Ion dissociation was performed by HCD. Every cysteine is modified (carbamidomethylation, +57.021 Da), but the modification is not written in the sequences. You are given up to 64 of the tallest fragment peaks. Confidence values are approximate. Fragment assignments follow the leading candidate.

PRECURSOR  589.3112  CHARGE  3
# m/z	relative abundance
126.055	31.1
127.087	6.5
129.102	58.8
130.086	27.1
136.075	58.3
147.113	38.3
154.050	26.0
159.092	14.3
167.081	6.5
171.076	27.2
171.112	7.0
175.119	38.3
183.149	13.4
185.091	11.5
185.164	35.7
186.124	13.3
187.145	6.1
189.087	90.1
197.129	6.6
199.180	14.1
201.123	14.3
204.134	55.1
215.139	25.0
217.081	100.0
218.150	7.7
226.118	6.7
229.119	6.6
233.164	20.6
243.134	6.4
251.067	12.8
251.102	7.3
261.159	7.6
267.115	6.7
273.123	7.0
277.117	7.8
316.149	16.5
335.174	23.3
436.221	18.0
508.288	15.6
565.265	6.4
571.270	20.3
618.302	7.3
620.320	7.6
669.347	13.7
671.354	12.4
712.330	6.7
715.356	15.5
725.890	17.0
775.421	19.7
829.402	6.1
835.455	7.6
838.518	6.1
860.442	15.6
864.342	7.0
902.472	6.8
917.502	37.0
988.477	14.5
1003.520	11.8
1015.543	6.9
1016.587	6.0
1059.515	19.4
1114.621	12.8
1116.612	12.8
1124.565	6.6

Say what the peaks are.
217.081 [b2]; 189.087 [a2]; 129.102 [y1-H2O]; 204.134 [y2]; 147.113 [y1]; 130.086 [y1-NH3]; 335.174 [y3]; 775.421 [y14^2]; 436.221 [y4]; 725.890 [y13^2]; 316.149 [b3]; 669.347 [y12^2]; 186.124 [y2-H2O]; 712.330 [y6]; 1124.565 [y10]; 565.265 [y5]

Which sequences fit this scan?
SEVLGRPTTLFETMGK (high)

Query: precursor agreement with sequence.
The expected m/z is 589.3100, making the error +2.1 ppm.

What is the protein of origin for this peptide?
UDP-glucuronosyltransferase 2B11 (UGT2B11, O75310), residues 237 to 252 (other genes whose proteins hold it: 3).

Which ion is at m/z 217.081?
m/z: 217.081 | Ion: b2 | Description: the first 2 residues (SE), charge 1+